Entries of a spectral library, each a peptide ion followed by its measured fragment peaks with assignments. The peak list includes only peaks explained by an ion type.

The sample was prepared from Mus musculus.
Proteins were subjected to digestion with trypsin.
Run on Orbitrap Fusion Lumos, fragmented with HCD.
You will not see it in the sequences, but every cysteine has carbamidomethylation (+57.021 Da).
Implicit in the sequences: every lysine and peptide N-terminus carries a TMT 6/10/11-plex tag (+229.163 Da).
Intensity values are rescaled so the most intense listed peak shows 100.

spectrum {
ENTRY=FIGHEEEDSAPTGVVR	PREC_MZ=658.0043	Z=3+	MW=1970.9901
M/Z       Abund     annotation
=============================
120.081   6         immonium F
175.119   26        y1
230.170   48        whole tag
257.161   7         y2-NH3
342.705   35        b4^2
355.198   9         internal PTGV
377.239   19        b1
407.227   25        b5^2
430.278   10        y4
471.748   23        b6^2
472.249   26        b6^2+i
490.323   21        b2
531.325   16        y5
536.270   12        b7^2
547.345   100       b3
593.783   13        b8^2
594.284   14        b8^2+i
611.352   10        y6-NH3
628.294   9         b9-H2O^2
628.378   63        y6
684.403   22        b4
699.416   14        y7
786.447   47        y8
813.445   8         b5
901.473   22        y9
1030.516  18        y10
1031.519  21        y10+i
1159.559  15        y11
1160.564  22        y11+i
1288.601  7         y12
1289.603  8         y12+i
}
Posterior probability: 0.99

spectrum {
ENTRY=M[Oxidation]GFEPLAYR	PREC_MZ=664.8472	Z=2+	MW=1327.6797
M/Z       Abund     annotation
=============================
120.081   3         immonium F
136.076   5         immonium Y
158.092   2         y1-NH3
175.119   11        y1
230.170   11        whole tag
282.182   3         internal PLA
321.156   5         y2-NH3
338.183   2         y2
370.229   2         b2-CH4SO
392.193   3         y3-NH3
409.221   1         y3
517.298   6         b3-CH4SO
602.330   4         y5-NH3
619.357   21        y5
632.849   100       precursor-CH4SO^2
646.340   26        b4-CH4SO
710.338   7         b4
743.393   3         b5-CH4SO
748.400   2         y6
856.477   10        b6-CH4SO
895.467   4         y7
927.514   10        b7-CH4SO
952.489   19        y8
}
Posterior probability: 0.99